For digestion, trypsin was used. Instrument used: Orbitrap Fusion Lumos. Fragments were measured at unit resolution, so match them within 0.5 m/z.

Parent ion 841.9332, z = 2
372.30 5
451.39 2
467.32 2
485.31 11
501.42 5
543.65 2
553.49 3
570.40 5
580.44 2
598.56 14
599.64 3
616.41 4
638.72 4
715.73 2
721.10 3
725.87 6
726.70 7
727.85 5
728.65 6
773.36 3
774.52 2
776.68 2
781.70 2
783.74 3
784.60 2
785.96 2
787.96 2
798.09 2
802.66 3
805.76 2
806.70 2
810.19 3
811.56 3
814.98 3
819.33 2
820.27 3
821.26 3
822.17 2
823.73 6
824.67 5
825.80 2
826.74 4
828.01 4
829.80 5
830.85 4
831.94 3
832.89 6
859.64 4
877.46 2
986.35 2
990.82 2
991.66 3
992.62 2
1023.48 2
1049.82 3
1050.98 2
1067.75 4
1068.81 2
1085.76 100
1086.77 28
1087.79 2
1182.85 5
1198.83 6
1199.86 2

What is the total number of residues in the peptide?
Its length is 15 residues.

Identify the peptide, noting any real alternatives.
1. IEELLPEGSVDPQTR | 0.99

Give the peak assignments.
1085.76 [y10], 1086.77 [y10 isotope], 598.56 [b5], 485.31 [b4], 1198.83 [y11], 1182.85 [b11], 501.42 [y4], 824.67 [b7], 372.30 [b3], 616.41 [y5], 859.64 [y8], 599.64 [b5 isotope], 721.10 [y13++], 802.66 [y7], 1049.82 [b10-H2O], 580.44 [b5-H2O], 825.80 [b7 isotope], 1050.98 [b10-H2O isotope], 1199.86 [y11 isotope]